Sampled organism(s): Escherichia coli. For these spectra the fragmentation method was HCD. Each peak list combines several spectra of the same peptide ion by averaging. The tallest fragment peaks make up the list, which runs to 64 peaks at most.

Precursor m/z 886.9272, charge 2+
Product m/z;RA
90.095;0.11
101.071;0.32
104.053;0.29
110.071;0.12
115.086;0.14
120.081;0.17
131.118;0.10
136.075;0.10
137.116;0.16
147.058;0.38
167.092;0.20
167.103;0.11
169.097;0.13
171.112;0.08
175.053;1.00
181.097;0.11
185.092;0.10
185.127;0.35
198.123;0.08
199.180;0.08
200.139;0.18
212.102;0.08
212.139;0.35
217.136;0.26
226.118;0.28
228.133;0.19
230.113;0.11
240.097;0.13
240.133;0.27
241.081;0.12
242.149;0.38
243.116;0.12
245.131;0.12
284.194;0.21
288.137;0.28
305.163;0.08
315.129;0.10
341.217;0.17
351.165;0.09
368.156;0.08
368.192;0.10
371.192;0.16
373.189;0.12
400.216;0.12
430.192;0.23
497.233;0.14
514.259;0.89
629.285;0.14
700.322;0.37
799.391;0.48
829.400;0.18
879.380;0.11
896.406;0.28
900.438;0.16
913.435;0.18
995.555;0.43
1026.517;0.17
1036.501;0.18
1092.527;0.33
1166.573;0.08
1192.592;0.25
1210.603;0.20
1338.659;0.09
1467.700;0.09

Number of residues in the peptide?
The peptide has 16 residues.

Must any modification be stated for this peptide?
The answer is yes: oxidation on M6 and a heavy SILAC label on R16.

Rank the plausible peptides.
IQEQTM[+15.9949]LNVADNSGAR[+10.0083]
Conf.: 0.99

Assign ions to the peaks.
514.259 → y5
799.391 → y8
242.149 → b2
700.322 → y7
185.127 → y1
101.071 → imm(Q)
104.053 → imm(M)
896.406 → y9-NH3
1210.603 → y12-CH4SO
913.435 → y9
1026.517 → y10
371.192 → b3
629.285 → y6
497.233 → y5-NH3
400.216 → y4
1467.700 → y14-CH4SO
1338.659 → y13-CH4SO

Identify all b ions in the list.
b2 and b3.

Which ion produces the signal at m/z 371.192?
The peak at m/z 371.192 belongs to b3, i.e. the first 3 residues (IQE), charge 1+.

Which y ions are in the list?
y1, y4, y5, y6, y7, y8, y9 and y10.